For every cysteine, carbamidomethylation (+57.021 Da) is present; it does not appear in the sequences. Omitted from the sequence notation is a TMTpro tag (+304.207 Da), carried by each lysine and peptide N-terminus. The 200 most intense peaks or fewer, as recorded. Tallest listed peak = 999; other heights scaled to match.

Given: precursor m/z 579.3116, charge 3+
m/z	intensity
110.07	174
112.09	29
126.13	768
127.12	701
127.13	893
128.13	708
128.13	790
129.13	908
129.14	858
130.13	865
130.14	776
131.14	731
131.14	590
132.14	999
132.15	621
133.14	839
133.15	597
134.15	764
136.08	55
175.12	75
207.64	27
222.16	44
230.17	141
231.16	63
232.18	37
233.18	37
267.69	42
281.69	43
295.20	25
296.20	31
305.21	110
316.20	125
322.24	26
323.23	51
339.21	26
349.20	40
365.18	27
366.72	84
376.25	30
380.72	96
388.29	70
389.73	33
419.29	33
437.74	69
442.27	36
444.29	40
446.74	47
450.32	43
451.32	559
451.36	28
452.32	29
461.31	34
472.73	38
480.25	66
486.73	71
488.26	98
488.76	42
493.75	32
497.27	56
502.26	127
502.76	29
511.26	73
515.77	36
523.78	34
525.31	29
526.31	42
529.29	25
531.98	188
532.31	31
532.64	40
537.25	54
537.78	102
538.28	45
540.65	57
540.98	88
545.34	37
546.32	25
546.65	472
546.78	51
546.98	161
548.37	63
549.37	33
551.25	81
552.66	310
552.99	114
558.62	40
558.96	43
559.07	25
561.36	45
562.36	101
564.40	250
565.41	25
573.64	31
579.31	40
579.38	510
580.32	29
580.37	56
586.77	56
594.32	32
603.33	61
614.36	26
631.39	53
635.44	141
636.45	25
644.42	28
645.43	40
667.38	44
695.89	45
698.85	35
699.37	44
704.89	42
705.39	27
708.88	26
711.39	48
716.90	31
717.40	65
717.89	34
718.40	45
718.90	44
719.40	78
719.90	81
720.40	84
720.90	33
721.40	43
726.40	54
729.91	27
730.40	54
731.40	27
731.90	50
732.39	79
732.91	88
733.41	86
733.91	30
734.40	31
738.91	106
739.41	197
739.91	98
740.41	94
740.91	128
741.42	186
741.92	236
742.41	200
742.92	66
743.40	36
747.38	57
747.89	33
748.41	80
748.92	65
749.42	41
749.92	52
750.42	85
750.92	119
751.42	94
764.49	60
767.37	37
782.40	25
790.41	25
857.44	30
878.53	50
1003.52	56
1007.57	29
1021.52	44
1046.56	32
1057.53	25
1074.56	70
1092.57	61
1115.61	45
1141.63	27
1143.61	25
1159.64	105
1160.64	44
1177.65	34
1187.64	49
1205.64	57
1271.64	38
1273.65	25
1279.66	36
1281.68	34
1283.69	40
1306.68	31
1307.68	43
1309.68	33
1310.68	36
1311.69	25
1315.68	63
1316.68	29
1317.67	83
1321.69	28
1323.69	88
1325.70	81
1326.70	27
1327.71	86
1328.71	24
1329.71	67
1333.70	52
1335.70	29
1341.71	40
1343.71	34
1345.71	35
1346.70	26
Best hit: RTS[+79.9663]ENEAIK
Posterior probability: 0.99
Other possibilities: n/a
Chemical formula: C58[13C]14H125N16[15N]4O26P | Monoisotopic mass: 1734.9163 Da | Backbone bonds with an ion: 8 of 8 | Source protein: Histone-lysine N-methyltransferase SETD2 (SETD2, Q9BYW2) | Residues: 520-528 | Species: Homo sapiens | Neutral mass: 1734.913 Da | Residues the ladder does not order: none
Peaks accounted for:
| m/z | ion |
|---|---|
| 132.14 | reporter ion |
| 129.13 | reporter ion |
| 127.13 | reporter ion |
| 130.13 | reporter ion |
| 129.14 | reporter ion |
| 133.14 | reporter ion |
| 128.13 | reporter ion |
| 130.14 | reporter ion |
| 126.13 | reporter ion |
| 134.15 | reporter ion |
| 131.14 | reporter ion |
| 128.13 | reporter ion |
| 127.12 | reporter ion |
| 132.15 | reporter ion |
| 133.15 | reporter ion |
| 131.14 | reporter ion |
| 451.32 | y1 |
| 546.65 | p-H3PO4(3+) |
| 564.40 | y2 |
| 546.98 | p-H3PO4(3+) iso1 |
| 635.44 | y3 |
| 502.26 | b6-H3PO4(2+) |
| 316.20 | b3-H3PO4(2+) |
| 305.21 | intact tag |
| 537.78 | b7-H3PO4(2+) |
| 562.36 | b2 |
| 380.72 | b4-H3PO4(2+) |
| 551.25 | b6(2+) |
| 486.73 | b5(2+) |
| 1074.56 | b7-H3PO4 |
| 437.74 | b5-H3PO4(2+) |
| 231.16 | b1(2+) |
| 764.49 | y4 |
| 1003.52 | b6-H3PO4 |
| 586.77 | b7(2+) |
| 631.39 | b3-H3PO4 |
| 878.53 | y5 |
| 1187.64 | b8-H3PO4 |
| 538.28 | b7-H3PO4(2+) iso1 |
| 281.69 | b2(2+) |
| 579.31 | p(3+) |
| 545.34 | b2-NH3 |
| 461.31 | b1 |
| 1177.65 | y8-H3PO4 |
| 594.32 | b8-H3PO4(2+) |
| 573.64 | p-NH3(3+) |
| 502.76 | b6-H3PO4(2+) iso1 |
| 452.32 | y1 iso1 |
| 1007.57 | y6 |
| 112.09 | Imm-R-NH3 |
| 365.18 | b3(2+) |
| 636.45 | y3 iso1 |
| 565.41 | y2 iso1 |

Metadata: This sample is of Homo sapiens origin. Experimental condition: strain: HEC-50B; material: cells; time: 12 days culture; extract: phosphopeptides (Fe-NTA enrichment); mixed conditions: wild type and MAPK14 knockout, 2D monolayer and 3D spheroid; fraction: 1. The protease here was trypsin. Acquired on Orbitrap Exploris 480 with HCD.